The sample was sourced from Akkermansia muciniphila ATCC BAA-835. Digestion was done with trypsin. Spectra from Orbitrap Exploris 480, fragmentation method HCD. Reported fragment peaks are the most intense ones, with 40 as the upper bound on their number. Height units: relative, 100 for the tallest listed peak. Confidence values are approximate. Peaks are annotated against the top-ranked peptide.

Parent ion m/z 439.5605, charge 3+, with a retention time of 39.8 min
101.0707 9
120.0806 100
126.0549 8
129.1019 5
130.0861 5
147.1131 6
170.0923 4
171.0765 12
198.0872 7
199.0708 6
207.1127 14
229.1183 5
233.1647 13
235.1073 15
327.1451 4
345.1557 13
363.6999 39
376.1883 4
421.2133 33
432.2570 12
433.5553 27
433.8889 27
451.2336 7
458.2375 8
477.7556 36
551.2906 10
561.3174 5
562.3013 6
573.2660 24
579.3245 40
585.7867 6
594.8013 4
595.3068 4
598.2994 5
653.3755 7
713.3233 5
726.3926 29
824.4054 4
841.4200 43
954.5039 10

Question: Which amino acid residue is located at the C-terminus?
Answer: K, lysine.

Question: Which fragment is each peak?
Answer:
  101.0707 a1
  120.0806 F immonium
  129.1019 y1-H2O
  130.0861 y1-NH3
  147.1131 y1
  198.0872 b2-H2O
  199.0708 b2-NH3
  207.1127 internal-SF-CO
  229.1183 internal-LD
  235.1073 internal-SF
  345.1557 b3-H2O
  363.6999 y5^2
  376.1883 internal-FLD
  421.2133 y6^2
  432.2570 y3
  433.5553 precursor-H2O^3
  433.8889 precursor-H2O^3 iso1
  458.2375 b4-H2O
  477.7556 y7^2
  551.2906 y8^2
  561.3174 y4-H2O
  562.3013 y4-NH3
  573.2660 b5-H2O
  579.3245 y4
  585.7867 b9^2
  594.8013 y9^2
  595.3068 y9^2 iso1
  726.3926 y5
  841.4200 y6
  954.5039 y7

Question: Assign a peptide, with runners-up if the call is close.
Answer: QSFLDFFREK
Match probability: 99%
Alternative assignments: nothing close

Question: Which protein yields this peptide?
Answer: Alanine--tRNA ligase (alaS, B2UKT4), residues 9 to 18.